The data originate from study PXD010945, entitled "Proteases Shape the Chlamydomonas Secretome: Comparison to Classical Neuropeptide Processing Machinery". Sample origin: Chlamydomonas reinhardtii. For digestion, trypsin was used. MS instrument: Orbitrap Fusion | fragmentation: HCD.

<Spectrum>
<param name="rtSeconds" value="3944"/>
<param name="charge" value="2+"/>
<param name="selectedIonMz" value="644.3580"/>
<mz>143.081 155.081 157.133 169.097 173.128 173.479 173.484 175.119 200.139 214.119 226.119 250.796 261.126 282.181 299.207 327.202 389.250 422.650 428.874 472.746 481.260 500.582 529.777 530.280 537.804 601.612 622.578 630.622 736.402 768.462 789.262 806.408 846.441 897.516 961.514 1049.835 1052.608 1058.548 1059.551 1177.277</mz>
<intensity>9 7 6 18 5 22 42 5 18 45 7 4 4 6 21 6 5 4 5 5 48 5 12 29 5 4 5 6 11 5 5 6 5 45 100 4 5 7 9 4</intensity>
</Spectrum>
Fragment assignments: y1 (175.119), y3 (389.250), y6 (736.402), y8 (961.514), y8^2 (481.260), y9^2 (537.804), b2 (143.081), b3 (214.119), b4 (327.202), y8-CH4SO (897.516), y8-NH3^2 (472.746), a4 (299.207), int(PQ) (226.119), int(M(+15.99)L) (261.126), int(AIP) (282.181)
Potential peptides:
1. AAAIPQSM(+15.99)LLTR, 99%
Intensity explained: 57%; Backbone bonds with an ion: 6 of 11; Neutral mass: 1286.701 Da; Residues the ladder does not order: P5-Q6, S7-L9, L10-T11